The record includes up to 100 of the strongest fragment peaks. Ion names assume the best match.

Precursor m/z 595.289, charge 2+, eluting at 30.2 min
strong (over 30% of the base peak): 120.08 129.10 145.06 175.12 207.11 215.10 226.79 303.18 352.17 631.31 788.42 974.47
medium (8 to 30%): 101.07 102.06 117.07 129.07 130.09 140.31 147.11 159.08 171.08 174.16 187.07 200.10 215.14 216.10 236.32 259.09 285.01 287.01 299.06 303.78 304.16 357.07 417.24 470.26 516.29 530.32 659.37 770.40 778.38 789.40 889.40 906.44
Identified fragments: 102.06 immonium E, 117.07 a2, 145.06 b2, 175.12 y1, 216.10 b3, 304.16 y2, 417.24 y3, 530.32 y4, 659.37 y5, 770.40 y6-H2O, 788.42 y6, 974.47 y8
Peptide candidates: {"SGAGEEEIIER": 0.99}
Molecular formula: C48H80N14O21
Monoisotopic mass: 1188.5622 Da
Source protein: LD21924p (Dmel\CG9300, Q9VW10)
Position in protein: 460-470
Species: Drosophila melanogaster
Measured neutral mass: 1188.563 Da

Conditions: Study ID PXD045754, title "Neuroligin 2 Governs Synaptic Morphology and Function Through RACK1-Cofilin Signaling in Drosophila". Taxon: Drosophila melanogaster. The study asks how Drosophila Neuroligin 2 (DNlg2) controls F-actin assembly at the neuromuscular junction. Mass spectrometry was used to find DNlg2-interacting proteins. One experiment used GFP-Trap pull-down of EGFP-tagged DNlg2 against a GFP-only control. The other used GST pull-downs of the extracellular and intracellular DNlg2 fragments incubated with adult fly head lysate. The peptides result from digestion with trypsin. Spectra were acquired by HCD fragmentation; the instrument was Q Exactive.